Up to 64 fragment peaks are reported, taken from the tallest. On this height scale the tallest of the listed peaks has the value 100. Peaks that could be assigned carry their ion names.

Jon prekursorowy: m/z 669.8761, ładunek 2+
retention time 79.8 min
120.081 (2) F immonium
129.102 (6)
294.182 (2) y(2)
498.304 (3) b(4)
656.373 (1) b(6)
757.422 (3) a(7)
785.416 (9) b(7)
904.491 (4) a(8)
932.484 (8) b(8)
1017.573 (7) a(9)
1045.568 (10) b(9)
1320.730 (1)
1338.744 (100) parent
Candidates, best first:
1. RILDSAEFIKF 0.99
Mods: none | Chemical formula: C63H99N15O17 | Precursor mass error: +2.5 ppm | Intensity explained: 95% | Bonds covered: 5 of 10 | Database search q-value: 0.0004 | Protein match: General transcription factor II-I (GTF2I, P78347) | Location: 928-938 | Neutral mass: 1337.738 Da | Order not fixed by the main ion series: R1-D4, S5-A6, K10-F11

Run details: Sample organism: Homo sapiens. Conditions of this sample: run type: fraction series; strain: SK-N-MC expressing HLA-A*02:01; material: cells; health: Ewing sarcoma; treatment: untreated; extract: HLA class I peptides (bb7.2 immunoprecipitation); fraction: 2. These peptides were analyzed without prior protease digestion. Recorded on Orbitrap Fusion.